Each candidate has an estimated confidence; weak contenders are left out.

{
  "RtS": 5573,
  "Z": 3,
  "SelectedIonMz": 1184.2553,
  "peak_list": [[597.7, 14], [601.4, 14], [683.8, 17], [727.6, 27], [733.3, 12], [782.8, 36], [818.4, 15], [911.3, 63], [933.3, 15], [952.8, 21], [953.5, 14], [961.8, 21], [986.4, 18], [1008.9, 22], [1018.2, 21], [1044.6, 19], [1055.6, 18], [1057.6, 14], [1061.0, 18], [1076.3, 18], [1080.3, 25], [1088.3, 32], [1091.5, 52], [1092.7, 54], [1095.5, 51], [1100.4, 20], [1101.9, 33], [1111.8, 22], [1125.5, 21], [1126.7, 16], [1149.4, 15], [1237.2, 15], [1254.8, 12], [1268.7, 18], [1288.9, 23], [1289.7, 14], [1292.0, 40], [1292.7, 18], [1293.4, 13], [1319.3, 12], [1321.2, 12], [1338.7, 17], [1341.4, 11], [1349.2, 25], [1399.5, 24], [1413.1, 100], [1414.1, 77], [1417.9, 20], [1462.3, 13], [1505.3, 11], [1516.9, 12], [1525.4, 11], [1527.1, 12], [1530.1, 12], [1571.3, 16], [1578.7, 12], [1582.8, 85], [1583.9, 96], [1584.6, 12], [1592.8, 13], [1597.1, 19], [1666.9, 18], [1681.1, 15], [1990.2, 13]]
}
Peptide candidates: {"VRDLGGTVHSVDEVVAGETLVEYRNQPQDPSPS": "highly likely, 90%"}
Formula: C151H240N44O55; Calculated monoisotopic mass: 3549.7336 Da; Share of listed intensity explained: 39%; Cleavages seen: 14 of 32; Source protein: DUF211 domain-containing protein (FQA18_07435, A0A558GBX7); Residues: 67-99; Taxon: Haloferax volcanii; Measured neutral mass: 3549.744 Da; Order taken from the database: V1-E13, G17-E18, N25-Q26, P27-D29, S31-S33
Peak assignments: y7 at 727.6; y10 at 1125.5; y11 at 1288.9; y12 at 1417.9; y13 at 1516.9; b13^2 at 683.8; b14^2 at 733.3; b15^2 at 782.8; b16^2 at 818.4; b18^2 at 911.3; b19^2 at 961.8; b20^2 at 1018.2; b24^2 at 1292.0; b26^2 at 1413.1; b29^2 at 1582.8; b30^3 at 1088.3; b19-H2O^2 at 952.8; y21-H2O^2 or b32^3 at 1149.4; b28^2 or y29-H2O^2 at 1525.4; y10+i at 1126.7; y11+i at 1289.7

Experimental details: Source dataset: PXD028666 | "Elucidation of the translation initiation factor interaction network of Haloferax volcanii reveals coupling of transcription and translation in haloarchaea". Material from Haloferax volcanii was analysed. The sample: material: cytoplasmic extract, nickel affinity eluate; extract: His6-tag co-affinity isolation, tryptic digest. Proteins were cut into peptides with trypsin. The mass spectrometer used was LTQ Orbitrap Velos, with CID as the fragmentation method. Fragments were measured at unit resolution, so match them within 0.5 m/z.